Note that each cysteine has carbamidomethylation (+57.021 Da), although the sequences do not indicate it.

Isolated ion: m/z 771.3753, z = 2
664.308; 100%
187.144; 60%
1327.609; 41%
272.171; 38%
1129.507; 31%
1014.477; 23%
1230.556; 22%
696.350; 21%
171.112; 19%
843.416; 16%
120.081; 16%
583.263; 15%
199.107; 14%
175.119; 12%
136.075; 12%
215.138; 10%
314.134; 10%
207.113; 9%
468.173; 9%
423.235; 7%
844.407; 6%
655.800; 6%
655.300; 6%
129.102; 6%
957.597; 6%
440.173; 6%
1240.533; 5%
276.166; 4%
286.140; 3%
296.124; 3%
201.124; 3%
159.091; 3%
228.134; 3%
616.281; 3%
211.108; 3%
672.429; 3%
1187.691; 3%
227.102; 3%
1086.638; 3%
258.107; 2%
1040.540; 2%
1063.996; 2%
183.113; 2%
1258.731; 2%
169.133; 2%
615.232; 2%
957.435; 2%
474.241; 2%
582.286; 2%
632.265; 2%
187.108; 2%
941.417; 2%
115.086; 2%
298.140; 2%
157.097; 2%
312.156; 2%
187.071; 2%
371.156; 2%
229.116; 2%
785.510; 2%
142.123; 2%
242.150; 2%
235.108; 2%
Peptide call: TIPTDGNFLCFTR
Match probability: 0.99
Modifications: only the fixed ones | Formula: C68H104N18O21S | Precursor mass error: +1.1 ppm | Matched intensity: 72% | Cleavages seen: 10 of 12 | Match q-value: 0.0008 | Order not fixed by the main ion series: T1-I2, G6-N7
Assignments: 120.081 -> immonium F, 171.112 -> int(PT-CO), 175.119 -> y1, 187.144 -> a2, 199.107 -> int(PT), 215.138 -> b2, 276.166 -> y2, 296.124 -> int(PTD-H2O), 314.134 -> int(PTD), 371.156 -> int(PTDG), 423.235 -> y3, 583.263 -> y4, 632.265 -> int(PTDGNF), 655.300 -> y11-H2O^2, 655.800 -> y11-NH3^2, 664.308 -> y11^2, 696.350 -> y5, 843.416 -> y6, 1014.477 -> y8, 1129.507 -> y9, 1230.556 -> y10, 1327.609 -> y11

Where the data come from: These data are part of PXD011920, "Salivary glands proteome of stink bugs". Sample details: material: salivary glands (mature females); extract: soluble protein, trypsin digest. Proteins were proteolysed with trypsin. The instrument used was Q Exactive Plus.